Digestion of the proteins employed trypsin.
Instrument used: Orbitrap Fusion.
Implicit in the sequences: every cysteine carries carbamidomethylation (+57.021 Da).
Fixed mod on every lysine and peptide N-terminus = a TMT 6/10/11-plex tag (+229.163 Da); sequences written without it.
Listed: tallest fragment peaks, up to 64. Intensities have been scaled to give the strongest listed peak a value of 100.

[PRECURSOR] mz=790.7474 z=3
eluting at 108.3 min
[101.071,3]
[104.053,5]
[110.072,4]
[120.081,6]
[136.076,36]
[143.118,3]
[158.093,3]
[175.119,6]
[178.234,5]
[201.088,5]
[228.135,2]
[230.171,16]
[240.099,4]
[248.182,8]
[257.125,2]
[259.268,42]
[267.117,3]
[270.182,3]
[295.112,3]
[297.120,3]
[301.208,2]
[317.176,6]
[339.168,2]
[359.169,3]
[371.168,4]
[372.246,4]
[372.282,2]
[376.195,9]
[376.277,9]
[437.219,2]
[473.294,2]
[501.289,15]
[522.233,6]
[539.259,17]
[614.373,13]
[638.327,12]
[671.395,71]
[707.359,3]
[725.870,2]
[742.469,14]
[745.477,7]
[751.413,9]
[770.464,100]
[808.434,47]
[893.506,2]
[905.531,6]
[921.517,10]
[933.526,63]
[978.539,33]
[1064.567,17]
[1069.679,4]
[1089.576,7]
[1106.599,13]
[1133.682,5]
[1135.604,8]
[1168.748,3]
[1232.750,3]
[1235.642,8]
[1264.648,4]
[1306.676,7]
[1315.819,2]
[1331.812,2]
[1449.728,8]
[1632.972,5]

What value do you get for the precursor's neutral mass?
It comes to 2369.220 Da, via (m/z − 1.00728) × 3.

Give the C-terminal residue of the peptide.
Arginine, R.

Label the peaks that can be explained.
175.119 y1+ +R | 376.195 y4+ +GGS | 539.259 y5+ +Y | 638.327 y6+ +V | 751.413 y7+ +L | 808.434 y8+ +G | 921.517 y9+ +I | 978.539 y10+ +G | 1106.599 y11+ +Q | 1235.642 y12+ +E | 1306.676 y13+ +A | 301.208 b1+ +A | 372.246 b2+ +A | 501.289 b3+ +E | 614.373 b4+ +L | 671.395 b5+ +G | 770.464 b6+ +V | 933.526 b7+ +Y | 1064.567 b8+ +M | 1135.604 b9+ +A | 1264.648 b10+ +E | 1449.728 b12+ +QG | 158.093 y1-NH3+ | 359.169 y4-NH3+ | 522.233 y5-NH3+ | 1089.576 y11-NH3+ | 473.294 a3+ | 742.469 a6+ | 905.531 a7+ | 201.088 int AE | 228.135 int GIG | 267.117 int YM-CO | 270.182 int LGV | 295.112 int YM | 101.071 Imm-Q | 104.053 Imm-M | 136.076 Imm-Y | 230.171 intact tag

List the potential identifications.
1. AAELGVYMAEQGIGLVYGGSR, probability 0.99

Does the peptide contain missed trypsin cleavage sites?
The peptide contains none.